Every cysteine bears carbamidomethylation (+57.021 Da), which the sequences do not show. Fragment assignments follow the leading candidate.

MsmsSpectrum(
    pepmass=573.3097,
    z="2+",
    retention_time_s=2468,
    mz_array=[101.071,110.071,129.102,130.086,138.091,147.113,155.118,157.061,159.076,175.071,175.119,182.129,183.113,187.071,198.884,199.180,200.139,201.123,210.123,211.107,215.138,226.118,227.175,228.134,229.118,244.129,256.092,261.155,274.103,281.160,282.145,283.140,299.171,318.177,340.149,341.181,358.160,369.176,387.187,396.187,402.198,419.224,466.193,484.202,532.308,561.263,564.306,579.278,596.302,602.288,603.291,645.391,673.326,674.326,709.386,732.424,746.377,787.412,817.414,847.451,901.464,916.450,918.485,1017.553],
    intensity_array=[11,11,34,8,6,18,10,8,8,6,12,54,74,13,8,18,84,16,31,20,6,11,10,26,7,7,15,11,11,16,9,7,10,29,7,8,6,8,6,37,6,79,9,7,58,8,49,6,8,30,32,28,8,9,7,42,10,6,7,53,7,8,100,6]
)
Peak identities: 147.113 [y1]; 261.155 [y2]; 318.177 [y3]; 419.224 [y4]; 532.308 [y5]; 645.391 [y6]; 732.424 [y7]; 847.451 [y8]; 918.485 [y9]; 1017.553 [y10]; 228.134 [b2]; 299.171 [b3]; 129.102 [y1-H2O]; 130.086 [y1-NH3]; 244.129 [y2-NH3]; 402.198 [y4-NH3]; 901.464 [y9-NH3]; 210.123 [b2-H2O]; 211.107 [b2-NH3]; 281.160 [b3-H2O]; 282.145 [b3-NH3]; 396.187 [b4-H2O]; 484.202 [b5-NH3]; 596.302 [b6-H2O]; 709.386 [b7-H2O]; 101.071 [a1]; 200.139 [a2]; 564.306 [parent-H2O^2+]; 159.076 [int(TG)]; 183.113 [int(SI-H2O)]; 187.071 [int(AN[Deamidated])]; 199.180 [int(II-CO)]; 201.123 [int(SI)]; 215.138 [int(IT)]; 227.175 [int(II)]; 256.092 [int(AN[Deamidated]S-H2O)]; 274.103 [int(AN[Deamidated]S)]; 387.187 [int(AN[Deamidated]SI)]
Rank 1: QVAN[Deamidated]SIITGNK (almost certain)
Modifications: deamidation on N4
Error: -3.4 ppm
Matched intensity: 76%
Backbone bonds with an ion: 10 of 10
Species: Homo sapiens
Measured neutral mass: 1144.605 Da
Residues the ladder does not order: none

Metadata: Biological source: Homo sapiens. The sample: material: saliva; clinical group: healthy; fraction: 7. The protease used was trypsin. MS/MS fragmentation: HCD.